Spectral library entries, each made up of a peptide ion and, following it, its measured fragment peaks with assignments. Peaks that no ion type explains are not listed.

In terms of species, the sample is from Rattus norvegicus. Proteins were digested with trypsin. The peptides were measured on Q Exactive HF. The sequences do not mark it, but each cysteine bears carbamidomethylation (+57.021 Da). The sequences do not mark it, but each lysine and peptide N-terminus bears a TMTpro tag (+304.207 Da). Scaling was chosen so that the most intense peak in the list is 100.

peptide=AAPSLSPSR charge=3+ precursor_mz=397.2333
112.087 6 imm. R-NH3
158.092 9 y(1)-NH3
175.119 23 y(1)
245.124 17 y(2)-NH3
262.151 10 y(2)
280.164 13 y(5)++
305.215 31 tag ion
348.256 24 a(1)
376.251 100 b(1)
541.310 18 y(5)-H2O
542.295 6 y(5)-NH3
559.319 56 y(5)
603.378 56 a(4)
613.361 12 b(4)-H2O
631.373 25 b(4)
How sure: fairly confident

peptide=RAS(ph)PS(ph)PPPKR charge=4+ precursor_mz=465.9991
175.119 20 y(1)
231.161 14 b(1)++
266.679 6 b(2)++
305.214 4 tag ion
601.373 94 b(3)-H3PO4
687.446 4 y(3)-NH3
698.426 11 b(4)-H3PO4
699.351 8 b(3)
801.526 13 y(4)
865.424 48 b(5)-H3PO4
881.551 5 y(5)-NH3
898.578 100 y(5)
967.600 6 y(6)-H3PO4
1064.652 19 y(7)-H3PO4
1860.972 6 prec
How sure: confident